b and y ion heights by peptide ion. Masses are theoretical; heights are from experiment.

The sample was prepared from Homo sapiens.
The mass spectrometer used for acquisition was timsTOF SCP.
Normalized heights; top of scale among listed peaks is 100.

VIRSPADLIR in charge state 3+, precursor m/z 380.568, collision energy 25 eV
m/z = 288.203 int = 68 id = y(2)
m/z = 369.261 int = 63 id = b(3)
m/z = 401.287 int = 55 id = y(3)
m/z = 456.293 int = 37 id = b(4)
m/z = 464.272 int = 100 id = y(8) 2+
m/z = 516.314 int = 62 id = y(4)
m/z = 520.814 int = 48 id = y(9) 2+
m/z = 587.351 int = 56 id = y(5)

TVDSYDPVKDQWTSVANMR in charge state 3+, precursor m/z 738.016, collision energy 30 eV
m/z = 316.150 int = 64 id = b(3)
m/z = 403.182 int = 63 id = b(4)
m/z = 420.202 int = 60 id = y(3)
m/z = 503.248 int = 71 id = b(9) 2+
m/z = 546.766 int = 100 id = y(9) 2+
m/z = 677.340 int = 22 id = y(6)
m/z = 768.354 int = 59 id = b(13) 2+
m/z = 896.923 int = 51 id = b(16) 2+
m/z = 905.433 int = 93 id = y(15) 2+
m/z = 948.949 int = 79 id = y(16) 2+
m/z = 1006.463 int = 33 id = y(17) 2+
m/z = 1092.526 int = 84 id = y(9)

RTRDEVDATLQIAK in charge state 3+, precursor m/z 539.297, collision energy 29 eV
m/z = 218.150 int = 36 id = y(2)
m/z = 329.667 int = 44 id = b(5) 2+
m/z = 331.234 int = 15 id = y(3)
m/z = 436.715 int = 84 id = b(7) 2+
m/z = 472.233 int = 37 id = b(8) 2+
m/z = 522.757 int = 36 id = b(9) 2+
m/z = 579.299 int = 47 id = b(10) 2+
m/z = 643.328 int = 100 id = b(11) 2+
m/z = 699.870 int = 99 id = b(12) 2+
m/z = 730.391 int = 41 id = y(13) 2+
m/z = 735.389 int = 43 id = b(13) 2+
m/z = 744.461 int = 21 id = y(7)
m/z = 859.488 int = 13 id = y(8)
m/z = 872.422 int = 19 id = b(7)

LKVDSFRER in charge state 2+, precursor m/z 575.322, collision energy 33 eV
m/z = 242.186 int = 100 id = b(2)
m/z = 304.162 int = 40 id = y(2)
m/z = 341.255 int = 83 id = b(3)
m/z = 456.282 int = 35 id = b(4)
m/z = 543.314 int = 39 id = b(5)
m/z = 607.331 int = 26 id = y(4)
m/z = 694.363 int = 66 id = y(5)
m/z = 809.390 int = 43 id = y(6)
m/z = 908.458 int = 54 id = y(7)
m/z = 975.526 int = 62 id = b(8)

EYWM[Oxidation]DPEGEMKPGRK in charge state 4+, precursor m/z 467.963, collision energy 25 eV
m/z = 293.195 int = 53 id = y(5) 2+
m/z = 358.715 int = 37 id = y(6) 2+
m/z = 360.235 int = 17 id = y(3)
m/z = 423.237 int = 34 id = y(7) 2+
m/z = 451.747 int = 64 id = y(8) 2+
m/z = 457.288 int = 100 id = y(4)
m/z = 479.193 int = 37 id = b(3)
m/z = 516.269 int = 77 id = y(9) 2+
m/z = 564.795 int = 78 id = y(10) 2+
m/z = 585.383 int = 23 id = y(5)
m/z = 622.309 int = 38 id = y(11) 2+
m/z = 716.424 int = 45 id = y(6)
m/z = 741.255 int = 36 id = b(5)
m/z = 838.308 int = 41 id = b(6)
m/z = 845.466 int = 29 id = y(7)
m/z = 902.488 int = 20 id = y(8)

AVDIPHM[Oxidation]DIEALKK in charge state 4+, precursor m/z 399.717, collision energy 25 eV
m/z = 275.208 int = 86 id = y(2)
m/z = 286.140 int = 100 id = b(3)
m/z = 388.292 int = 78 id = y(3)
m/z = 459.329 int = 80 id = y(4)
m/z = 550.792 int = 99 id = y(9) 2+
m/z = 588.372 int = 85 id = y(5)
m/z = 599.318 int = 67 id = y(10) 2+
m/z = 701.456 int = 66 id = y(6)
m/z = 713.374 int = 70 id = y(12) 2+
m/z = 963.518 int = 48 id = y(8)

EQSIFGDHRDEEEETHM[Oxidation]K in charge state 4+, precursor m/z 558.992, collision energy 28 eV
m/z = 258.108 int = 58 id = b(2)
m/z = 294.148 int = 50 id = y(2)
m/z = 345.140 int = 33 id = b(3)
m/z = 431.207 int = 100 id = y(3)
m/z = 524.716 int = 49 id = y(8) 2+
m/z = 532.255 int = 40 id = y(4)
m/z = 582.230 int = 72 id = y(9) 2+
m/z = 593.268 int = 95 id = b(10) 2+
m/z = 605.293 int = 40 id = b(5)
m/z = 660.280 int = 77 id = y(10) 2+
m/z = 662.314 int = 53 id = b(6)
m/z = 722.310 int = 24 id = b(12) 2+
m/z = 728.810 int = 83 id = y(11) 2+
m/z = 786.832 int = 50 id = b(13) 2+
m/z = 790.340 int = 55 id = y(6)
m/z = 814.834 int = 69 id = y(13) 2+
m/z = 888.368 int = 93 id = y(14) 2+
m/z = 919.383 int = 61 id = y(7)

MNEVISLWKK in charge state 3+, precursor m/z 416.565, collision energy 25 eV
m/z = 331.205 int = 83 id = y(5) 2+
m/z = 375.133 int = 36 id = b(3)
m/z = 387.747 int = 62 id = y(6) 2+
m/z = 474.202 int = 46 id = b(4)
m/z = 574.371 int = 79 id = y(4)
m/z = 661.403 int = 100 id = y(5)
m/z = 774.487 int = 39 id = y(6)
m/z = 873.556 int = 63 id = y(7)

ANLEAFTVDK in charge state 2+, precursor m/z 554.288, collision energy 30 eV
m/z = 262.140 int = 42 id = y(2)
m/z = 299.171 int = 42 id = b(3)
m/z = 361.208 int = 56 id = y(3)
m/z = 428.214 int = 34 id = b(4)
m/z = 462.256 int = 24 id = y(4)
m/z = 499.251 int = 18 id = b(5)
m/z = 609.324 int = 61 id = y(5)
m/z = 646.320 int = 28 id = b(6)
m/z = 680.361 int = 100 id = y(6)
m/z = 747.367 int = 22 id = b(7)
m/z = 809.404 int = 82 id = y(7)
m/z = 922.488 int = 58 id = y(8)
m/z = 1036.531 int = 50 id = y(9)

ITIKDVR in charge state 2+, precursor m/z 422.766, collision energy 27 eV
m/z = 274.187 int = 25 id = y(2)
m/z = 328.223 int = 12 id = b(3)
m/z = 389.214 int = 31 id = y(3)
m/z = 517.309 int = 45 id = y(4)
m/z = 571.345 int = 39 id = b(5)
m/z = 630.393 int = 100 id = y(5)
m/z = 670.413 int = 7 id = b(6)

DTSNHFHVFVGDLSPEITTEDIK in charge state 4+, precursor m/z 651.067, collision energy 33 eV
m/z = 375.224 int = 34 id = y(3)
m/z = 410.227 int = 25 id = y(7) 2+
m/z = 418.157 int = 40 id = b(4)
m/z = 469.709 int = 44 id = b(8) 2+
m/z = 504.266 int = 30 id = y(4)
m/z = 523.274 int = 46 id = y(9) 2+
m/z = 543.244 int = 43 id = b(9) 2+
m/z = 555.216 int = 20 id = b(5)
m/z = 592.778 int = 29 id = b(10) 2+
m/z = 605.314 int = 34 id = y(5)
m/z = 621.289 int = 38 id = b(11) 2+
m/z = 678.802 int = 57 id = b(12) 2+
m/z = 702.284 int = 23 id = b(6)
m/z = 706.362 int = 100 id = y(6)
m/z = 735.344 int = 42 id = b(13) 2+
m/z = 778.860 int = 51 id = b(14) 2+
m/z = 819.446 int = 48 id = y(7)
m/z = 827.386 int = 74 id = b(15) 2+
m/z = 839.343 int = 37 id = b(7)
m/z = 938.411 int = 31 id = b(8)
m/z = 948.488 int = 25 id = y(8)
m/z = 1045.541 int = 36 id = y(9)
m/z = 1085.480 int = 15 id = b(9)
m/z = 1184.548 int = 22 id = b(10)